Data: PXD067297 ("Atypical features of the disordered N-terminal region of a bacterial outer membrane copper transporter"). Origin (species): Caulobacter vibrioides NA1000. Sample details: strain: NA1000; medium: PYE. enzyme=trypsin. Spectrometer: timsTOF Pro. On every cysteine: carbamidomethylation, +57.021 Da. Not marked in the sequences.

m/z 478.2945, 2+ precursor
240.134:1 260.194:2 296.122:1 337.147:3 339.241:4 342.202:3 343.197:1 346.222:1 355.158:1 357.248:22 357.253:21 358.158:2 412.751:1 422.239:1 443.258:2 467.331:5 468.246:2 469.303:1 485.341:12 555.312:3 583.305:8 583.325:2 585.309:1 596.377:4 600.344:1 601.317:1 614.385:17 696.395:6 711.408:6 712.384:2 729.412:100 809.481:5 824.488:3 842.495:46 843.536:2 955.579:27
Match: LLDEKPLK - very high, 99%
PTMs: none | Precursor mass error: -0.6 ppm | Share of listed intensity explained: 83% | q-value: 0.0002 | From protein: 33 kDa chaperonin (hslO, B8GYL6) | Location: 245-252 | Taxon: Caulobacter vibrioides | Order not fixed by the main ion series: none
Peak assignments:
- y2, 260.19
- y3-H2O, 339.24
- b3, 342.20
- y3, 357.25
- internal-LDE, 358.16
- y7-H2O++, 412.75
- y4-H2O, 467.33
- y4, 485.34
- y5-H2O, 596.38
- y5, 614.39
- b6, 696.40
- y6-H2O, 711.41
- y6-NH3, 712.38
- y6, 729.41
- b7, 809.48
- y7-H2O, 824.49
- y7, 842.50
- prec, 955.58